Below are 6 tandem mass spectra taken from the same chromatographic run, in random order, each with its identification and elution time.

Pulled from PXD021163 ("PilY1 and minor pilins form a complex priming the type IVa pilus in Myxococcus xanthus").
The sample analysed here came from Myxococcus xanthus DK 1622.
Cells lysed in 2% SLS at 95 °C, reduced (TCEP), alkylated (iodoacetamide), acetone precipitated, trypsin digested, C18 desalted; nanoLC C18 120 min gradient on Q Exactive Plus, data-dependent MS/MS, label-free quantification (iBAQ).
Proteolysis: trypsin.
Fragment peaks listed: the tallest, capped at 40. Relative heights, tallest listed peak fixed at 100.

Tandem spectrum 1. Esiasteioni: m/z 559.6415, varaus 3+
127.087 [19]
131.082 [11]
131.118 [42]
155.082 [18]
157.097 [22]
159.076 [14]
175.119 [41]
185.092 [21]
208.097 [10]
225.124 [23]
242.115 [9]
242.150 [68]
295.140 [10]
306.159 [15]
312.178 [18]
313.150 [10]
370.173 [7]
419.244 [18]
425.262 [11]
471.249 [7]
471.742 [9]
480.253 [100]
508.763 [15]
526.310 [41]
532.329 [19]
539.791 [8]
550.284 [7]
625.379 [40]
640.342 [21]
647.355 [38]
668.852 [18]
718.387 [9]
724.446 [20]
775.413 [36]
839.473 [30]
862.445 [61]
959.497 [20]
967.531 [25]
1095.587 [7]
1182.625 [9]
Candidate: LQVGPSQQDVVTLHR
Estimated confidence: 0.99
Matched peaks: 127.087 [int. GP-CO] | 155.082 [int. GP] | 157.097 [int. VG] | 175.119 [y_1] | 185.092 [int. PS] | 225.124 [b_2-NH3] | 242.115 [int. GPS] | 242.150 [b_2] | 295.140 [int. PSQ-H2O] | 312.178 [y_2] | 313.150 [int. PSQ] | 370.173 [int. GPSQ] | 425.262 [y_3] | 526.310 [y_4] | 539.791 [y_9-NH3^2] | 625.379 [y_5] | 640.342 [y_11^2] | 668.852 [y_12^2] | 718.387 [y_13^2] | 724.446 [y_6] | 839.473 [y_7] | 967.531 [y_8] | 1095.587 [y_9] | 1182.625 [y_10]
RT: 27.4 min

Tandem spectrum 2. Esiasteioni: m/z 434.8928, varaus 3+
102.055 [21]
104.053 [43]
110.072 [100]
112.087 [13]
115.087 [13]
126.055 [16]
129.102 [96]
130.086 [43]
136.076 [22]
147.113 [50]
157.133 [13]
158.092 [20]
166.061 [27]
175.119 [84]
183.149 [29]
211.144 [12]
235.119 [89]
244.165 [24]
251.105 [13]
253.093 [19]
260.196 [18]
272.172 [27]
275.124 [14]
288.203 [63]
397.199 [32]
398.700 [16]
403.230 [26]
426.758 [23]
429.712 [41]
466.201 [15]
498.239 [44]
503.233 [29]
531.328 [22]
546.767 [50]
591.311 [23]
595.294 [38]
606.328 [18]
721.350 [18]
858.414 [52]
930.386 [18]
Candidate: IPPHHDTMNLK
Estimated confidence: 0.99
Matched peaks: 104.053 [imm(M)] | 110.072 [imm(H)] | 129.102 [y_1-H2O] | 130.086 [y_1-NH3] | 147.113 [y_1] | 183.149 [a_2] | 211.144 [b_2] | 235.119 [int. PH] | 253.093 [int. HD] | 260.196 [y_2] | 275.124 [int. HH] | 397.199 [y_10^3] | 429.712 [y_7^2] | 498.239 [y_8^2] | 546.767 [y_9^2] | 595.294 [y_10^2] | 606.328 [y_5] | 721.350 [y_6] | 858.414 [y_7]
RT: 8.4 min

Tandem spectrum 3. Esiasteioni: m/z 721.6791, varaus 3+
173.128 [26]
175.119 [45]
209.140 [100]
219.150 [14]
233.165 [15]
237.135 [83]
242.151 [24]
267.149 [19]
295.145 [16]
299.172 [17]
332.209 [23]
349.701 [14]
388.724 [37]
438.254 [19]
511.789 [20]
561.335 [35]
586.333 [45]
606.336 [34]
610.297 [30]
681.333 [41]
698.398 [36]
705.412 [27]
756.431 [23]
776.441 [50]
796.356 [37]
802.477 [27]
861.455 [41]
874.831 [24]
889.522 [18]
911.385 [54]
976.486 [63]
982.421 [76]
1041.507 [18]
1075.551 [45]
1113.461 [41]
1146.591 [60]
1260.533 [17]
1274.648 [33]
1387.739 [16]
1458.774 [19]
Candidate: KADDKVVFFMADDATNYGR
Estimated confidence: 0.99
Matched peaks: 175.119 [y_1] | 610.297 [y_5] | 681.333 [y_6] | 756.431 [b_7] | 796.356 [y_7] | 911.385 [y_8] | 982.421 [y_9] | 1113.461 [y_10] | 1260.533 [y_11]
Likely co-fragmented peptide: HVLQGAVALQAVDYHSSLVR, 3+, precursor 721.73. Ions: 237.135 [b_2] | 561.335 [y_5] | 606.336 [b_6] | 698.398 [y_6] | 776.441 [b_8] | 861.455 [y_7] | 889.522 [b_9] | 976.486 [y_8] | 1075.551 [y_9] | 1146.591 [y_10] | 1274.648 [y_11] | 1387.739 [y_12] | 1458.774 [y_13]
RT: 38.7 min

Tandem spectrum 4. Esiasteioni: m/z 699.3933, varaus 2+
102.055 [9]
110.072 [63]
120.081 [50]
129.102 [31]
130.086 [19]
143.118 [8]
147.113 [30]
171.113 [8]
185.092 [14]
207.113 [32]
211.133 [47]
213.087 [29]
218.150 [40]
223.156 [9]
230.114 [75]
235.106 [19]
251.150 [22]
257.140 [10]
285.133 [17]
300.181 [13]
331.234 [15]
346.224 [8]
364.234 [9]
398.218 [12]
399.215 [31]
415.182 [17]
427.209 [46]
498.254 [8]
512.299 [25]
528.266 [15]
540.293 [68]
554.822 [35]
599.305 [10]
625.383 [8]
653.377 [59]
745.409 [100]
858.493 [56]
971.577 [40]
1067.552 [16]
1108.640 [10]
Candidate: AAFHLIPSTEIAK
Estimated confidence: 0.99
Matched peaks: 102.055 [imm(E)] | 110.072 [imm(H)] | 120.081 [imm(F)] | 129.102 [y_1-H2O] | 130.086 [y_1-NH3] | 147.113 [y_1] | 185.092 [int. PS] | 218.150 [y_2] | 223.156 [int. HL-CO] | 251.150 [int. HL] | 257.140 [int. FH-CO] | 285.133 [int. FH] | 331.234 [y_3] | 364.234 [int. HLI] | 398.218 [int. FHL] | 399.215 [a_4] | 415.182 [int. PSTE] | 427.209 [b_4] | 512.299 [a_5] | 528.266 [int. PSTEI] | 540.293 [b_5] | 554.822 [y_10^2] | 599.305 [int. PSTEIA] | 625.383 [a_6] | 653.377 [b_6] | 745.409 [y_7] | 858.493 [y_8] | 971.577 [y_9] | 1067.552 [b_10] | 1108.640 [y_10]
RT: 36.7 min

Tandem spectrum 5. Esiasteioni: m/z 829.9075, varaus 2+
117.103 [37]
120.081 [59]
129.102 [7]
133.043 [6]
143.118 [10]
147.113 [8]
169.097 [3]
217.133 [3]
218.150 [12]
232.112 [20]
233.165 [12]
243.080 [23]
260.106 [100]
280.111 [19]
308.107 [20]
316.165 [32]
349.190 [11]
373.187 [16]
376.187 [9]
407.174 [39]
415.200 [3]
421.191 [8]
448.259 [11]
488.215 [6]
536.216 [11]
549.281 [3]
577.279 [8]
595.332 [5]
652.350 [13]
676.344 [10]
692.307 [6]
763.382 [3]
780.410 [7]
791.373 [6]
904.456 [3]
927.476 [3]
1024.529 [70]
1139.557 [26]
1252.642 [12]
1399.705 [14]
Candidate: VC(+57.02)FIDPFQGFVMAK
Estimated confidence: 0.99
Matched peaks: 120.081 [imm(F)] | 129.102 [y_1-H2O] | 133.043 [imm(C(cam))] | 147.113 [y_1] | 218.150 [y_2] | 232.112 [a_2] | 260.106 [b_2] | 280.111 [int. C(+57.02)F-CO] | 308.107 [int. C(+57.02)F] | 349.190 [y_3] | 373.187 [int. PFQ] | 376.187 [int. FID] | 407.174 [b_3] | 421.191 [int. C(+57.02)FI] | 448.259 [y_4] | 488.215 [int. DPFQ] | 536.216 [int. C(+57.02)FID] | 577.279 [int. PFQGF] | 595.332 [y_5] | 652.350 [y_6] | 676.344 [int. PFQGFV] | 763.382 [y_7-NH3] | 780.410 [y_7] | 927.476 [y_8] | 1024.529 [y_9] | 1139.557 [y_10] | 1252.642 [y_11] | 1399.705 [y_12]
RT: 68.0 min

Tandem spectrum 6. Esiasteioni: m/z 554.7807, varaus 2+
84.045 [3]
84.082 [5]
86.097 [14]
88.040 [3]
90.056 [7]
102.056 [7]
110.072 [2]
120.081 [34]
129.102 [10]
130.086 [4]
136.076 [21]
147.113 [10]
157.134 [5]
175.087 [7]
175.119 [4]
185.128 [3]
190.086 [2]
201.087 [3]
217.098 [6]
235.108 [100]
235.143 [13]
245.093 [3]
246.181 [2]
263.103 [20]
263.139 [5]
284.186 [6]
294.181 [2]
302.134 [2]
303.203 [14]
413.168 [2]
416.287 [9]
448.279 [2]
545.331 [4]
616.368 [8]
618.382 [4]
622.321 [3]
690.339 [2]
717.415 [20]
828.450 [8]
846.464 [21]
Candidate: DFETAEIGVK
Estimated confidence: 0.99
Matched peaks: 84.045 [imm(E-H2O)] | 84.082 [imm(K-NH3)] | 86.097 [imm(L/I)] | 88.040 [a_1] | 102.056 [imm(E)] | 120.081 [imm(F)] | 129.102 [y_1-H2O] | 130.086 [y_1-NH3] | 147.113 [y_1] | 201.087 [int. AE] | 235.108 [a_2] | 245.093 [b_2-H2O] | 246.181 [y_2] | 263.103 [b_2] | 302.134 [int. ETA] | 303.203 [y_3] | 416.287 [y_4] | 545.331 [y_5] | 616.368 [y_6] | 717.415 [y_7] | 828.450 [y_8-H2O] | 846.464 [y_8]
RT: 29.7 min